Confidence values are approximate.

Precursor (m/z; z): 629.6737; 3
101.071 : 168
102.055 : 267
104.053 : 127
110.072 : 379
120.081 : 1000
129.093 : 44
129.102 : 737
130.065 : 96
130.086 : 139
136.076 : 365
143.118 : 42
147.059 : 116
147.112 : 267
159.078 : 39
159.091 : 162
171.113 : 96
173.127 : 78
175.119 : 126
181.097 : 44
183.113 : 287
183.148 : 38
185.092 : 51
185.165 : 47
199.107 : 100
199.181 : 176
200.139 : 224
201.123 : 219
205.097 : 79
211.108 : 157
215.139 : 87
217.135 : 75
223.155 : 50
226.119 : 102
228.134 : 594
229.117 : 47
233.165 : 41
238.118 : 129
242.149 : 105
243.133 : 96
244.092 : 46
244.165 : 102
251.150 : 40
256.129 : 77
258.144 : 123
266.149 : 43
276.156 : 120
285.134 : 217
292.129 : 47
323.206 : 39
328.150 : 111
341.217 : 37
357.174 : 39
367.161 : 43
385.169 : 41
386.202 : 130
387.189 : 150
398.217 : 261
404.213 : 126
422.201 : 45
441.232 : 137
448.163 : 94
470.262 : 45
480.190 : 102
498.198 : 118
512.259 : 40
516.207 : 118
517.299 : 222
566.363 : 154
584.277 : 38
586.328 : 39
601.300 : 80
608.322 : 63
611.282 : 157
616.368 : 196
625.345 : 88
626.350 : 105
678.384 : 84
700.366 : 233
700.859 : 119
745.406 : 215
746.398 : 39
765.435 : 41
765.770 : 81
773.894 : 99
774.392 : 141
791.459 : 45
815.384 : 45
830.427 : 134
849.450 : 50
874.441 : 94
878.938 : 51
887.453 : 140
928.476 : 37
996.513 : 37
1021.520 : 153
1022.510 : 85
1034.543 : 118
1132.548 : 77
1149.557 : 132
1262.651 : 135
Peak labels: 101.07 [immonium Q], 102.06 [immonium E], 110.07 [immonium H], 120.08 [immonium F], 129.10 [y1-H2O], 130.09 [y1-NH3], 147.11 [y1], 200.14 [a2], 201.12 [int(EV-CO)], 211.11 [b2-NH3], 223.16 [int(HI-CO)], 228.13 [b2], 229.12 [int(EV)], 242.15 [int(IQ)], 251.15 [int(HI)], 258.14 [y2-H2O], 276.16 [y2], 285.13 [int(FH)], 323.21 [b3-H2O], 341.22 [b3], 386.20 [y3-H2O], 387.19 [y3-NH3], 398.22 [int(IFH)], 404.21 [y3], 470.26 [int(EVLQ)], 512.26 [int(NIFH)], 517.30 [y4], 608.32 [b5-NH3], 616.37 [y5], 625.35 [b5], 700.37 [y11²⁺], 745.41 [y6], 773.89 [y12²⁺], 774.39 [y12²⁺ isotope], 830.43 [y13²⁺], 849.45 [b7-NH3], 874.44 [y7], 878.94 [y14-NH3²⁺], 887.45 [y14²⁺], 996.51 [b8-NH3], 1021.52 [y8], 1132.55 [y9-NH3], 1149.56 [y9], 1262.65 [y10]
Candidate sequences:
#1 LNIFHIQFEEVLQEK | secure
Molecular formula: C88H135N21O25
Share of listed intensity explained: 61%
Organism: Homo sapiens
Order not fixed by the main ion series: none

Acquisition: In terms of species, the sample is from Homo sapiens. Sample details: material: ejaculated spermatozoa. The proteins had been digested by trypsin. Note that fragmentation was by HCD.